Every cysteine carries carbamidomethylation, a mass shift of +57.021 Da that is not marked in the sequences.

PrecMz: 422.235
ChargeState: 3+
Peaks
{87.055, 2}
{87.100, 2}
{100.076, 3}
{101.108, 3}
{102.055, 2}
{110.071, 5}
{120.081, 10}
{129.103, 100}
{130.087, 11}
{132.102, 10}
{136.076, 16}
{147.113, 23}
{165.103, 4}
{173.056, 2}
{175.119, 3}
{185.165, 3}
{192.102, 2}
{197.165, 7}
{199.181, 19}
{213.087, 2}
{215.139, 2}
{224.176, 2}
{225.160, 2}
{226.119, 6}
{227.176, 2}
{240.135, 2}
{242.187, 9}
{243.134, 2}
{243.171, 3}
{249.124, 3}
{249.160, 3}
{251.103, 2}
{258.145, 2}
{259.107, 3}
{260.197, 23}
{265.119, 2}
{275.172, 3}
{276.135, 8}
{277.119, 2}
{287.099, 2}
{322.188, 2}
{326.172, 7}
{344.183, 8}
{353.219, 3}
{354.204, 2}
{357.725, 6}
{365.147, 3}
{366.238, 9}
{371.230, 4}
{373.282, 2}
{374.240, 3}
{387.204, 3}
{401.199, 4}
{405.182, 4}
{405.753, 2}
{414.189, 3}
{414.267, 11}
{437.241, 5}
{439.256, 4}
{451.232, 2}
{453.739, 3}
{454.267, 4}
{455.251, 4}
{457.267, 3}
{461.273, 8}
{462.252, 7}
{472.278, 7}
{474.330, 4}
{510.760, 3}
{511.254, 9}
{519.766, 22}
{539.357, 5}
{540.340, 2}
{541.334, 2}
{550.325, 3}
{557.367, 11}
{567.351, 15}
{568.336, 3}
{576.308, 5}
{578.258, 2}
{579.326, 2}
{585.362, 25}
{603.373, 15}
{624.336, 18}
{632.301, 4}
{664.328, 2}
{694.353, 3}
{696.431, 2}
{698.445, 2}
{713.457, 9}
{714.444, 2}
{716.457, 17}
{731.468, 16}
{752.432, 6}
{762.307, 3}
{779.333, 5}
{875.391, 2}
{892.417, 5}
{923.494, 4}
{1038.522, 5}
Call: LLN[+0.9840]GNKYSNIK (confidence 99%)
Modifications: deamidation on N3; Formula: C56H93N15O18; Calculated monoisotopic mass: 1263.6823 Da; Bonds covered: 9 of 10
Explained peaks: 87.055 = Imm-N | 101.108 = Imm-K | 129.103 = y1-H2O | 130.087 = y1-NH3 | 136.076 = Imm-Y | 147.113 = y1 | 199.181 = a2 | 227.176 = b2 | 242.187 = y2-H2O | 243.171 = y2-NH3 | 260.197 = y2 | 287.099 = int(N[+0.9840]GN) | 365.147 = int(YSN) | 374.240 = y3 | 453.739 = y8-NH3^2 | 461.273 = y4 | 462.252 = y8^2 | 510.760 = y9-H2O^2 | 511.254 = y9-NH3^2 | 519.766 = y9^2 | 576.308 = y10^2 | 624.336 = y5 | 752.432 = y6 | 923.494 = y8 | 1038.522 = y9

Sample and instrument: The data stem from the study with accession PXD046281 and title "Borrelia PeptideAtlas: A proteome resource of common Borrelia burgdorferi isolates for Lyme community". Sample organism: Borreliella burgdorferi. Sample details: run type: fraction series; strain: B31-5A4; extract: total proteome, high pH reversed-phase fractionation; fraction: fraction 6.